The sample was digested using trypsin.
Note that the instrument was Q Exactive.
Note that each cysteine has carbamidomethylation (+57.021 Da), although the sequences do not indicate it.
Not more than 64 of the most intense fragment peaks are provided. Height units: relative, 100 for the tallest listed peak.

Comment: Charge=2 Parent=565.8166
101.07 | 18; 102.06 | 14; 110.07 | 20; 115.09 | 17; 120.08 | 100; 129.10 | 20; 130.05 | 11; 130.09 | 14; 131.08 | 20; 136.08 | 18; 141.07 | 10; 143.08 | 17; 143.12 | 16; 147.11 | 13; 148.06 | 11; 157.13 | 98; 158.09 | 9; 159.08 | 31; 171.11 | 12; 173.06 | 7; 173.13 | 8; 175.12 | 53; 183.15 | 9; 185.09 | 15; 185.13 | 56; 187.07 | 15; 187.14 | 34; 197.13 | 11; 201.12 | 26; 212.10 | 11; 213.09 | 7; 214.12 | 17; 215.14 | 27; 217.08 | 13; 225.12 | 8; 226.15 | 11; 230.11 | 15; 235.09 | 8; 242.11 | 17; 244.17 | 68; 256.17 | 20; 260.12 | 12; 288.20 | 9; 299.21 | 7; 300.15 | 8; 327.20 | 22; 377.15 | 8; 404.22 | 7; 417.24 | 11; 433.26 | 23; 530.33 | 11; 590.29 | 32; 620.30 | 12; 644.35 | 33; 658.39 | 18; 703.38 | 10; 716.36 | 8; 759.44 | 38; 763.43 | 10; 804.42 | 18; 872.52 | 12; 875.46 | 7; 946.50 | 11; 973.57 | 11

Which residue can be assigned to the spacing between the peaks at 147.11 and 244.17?
Gap of 97.06 observed, consistent with residue mass 97.05 for proline (P).

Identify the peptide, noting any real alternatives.
1. AIAAALFNDPK, 99%

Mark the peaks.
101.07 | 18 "?"; 102.06 | 14 "?"; 110.07 | 20 "?"; 115.09 | 17 "?"; 120.08 | 100 "Imm-F"; 129.10 | 20 "y(1)-H2O"; 130.05 | 11 "?"; 130.09 | 14 "y(1)-NH3"; 131.08 | 20 "?"; 136.08 | 18 "?"; 141.07 | 10 "?"; 143.08 | 17 "?"; 143.12 | 16 "?"; 147.11 | 13 "y(1)"; 148.06 | 11 "?"; 157.13 | 98 "a(2)"; 158.09 | 9 "?"; 159.08 | 31 "?"; 171.11 | 12 "?"; 173.06 | 7 "?"; 173.13 | 8 "?"; 175.12 | 53 "?"; 183.15 | 9 "?"; 185.09 | 15 "?"; 185.13 | 56 "b(2)"; 187.07 | 15 "?"; 187.14 | 34 "?"; 197.13 | 11 "?"; 201.12 | 26 "?"; 212.10 | 11 "?"; 213.09 | 7 "?"; 214.12 | 17 "int AAA"; 215.14 | 27 "?"; 217.08 | 13 "?"; 225.12 | 8 "?"; 226.15 | 11 "y(2)-H2O"; 230.11 | 15 "?"; 235.09 | 8 "?"; 242.11 | 17 "?"; 244.17 | 68 "y(2)"; 256.17 | 20 "b(3)"; 260.12 | 12 "?"; 288.20 | 9 "?"; 299.21 | 7 "a(4)"; 300.15 | 8 "?"; 327.20 | 22 "b(4)"; 377.15 | 8 "int FND"; 404.22 | 7 "?"; 417.24 | 11 "?"; 433.26 | 23 "?"; 530.33 | 11 "?"; 590.29 | 32 "?"; 620.30 | 12 "y(5)"; 644.35 | 33 "?"; 658.39 | 18 "b(7)"; 703.38 | 10 "?"; 716.36 | 8 "y(6)-NH3"; 759.44 | 38 "?"; 763.43 | 10 "?"; 804.42 | 18 "y(7)"; 872.52 | 12 "?"; 875.46 | 7 "y(8)"; 946.50 | 11 "y(9)"; 973.57 | 11 "?"

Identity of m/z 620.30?
mz=620.30; ion=y(5); description=the last 5 residues (FNDPK), charge 1+

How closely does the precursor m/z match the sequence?
The m/z calculates to 565.8139, so the error is +4.8 ppm.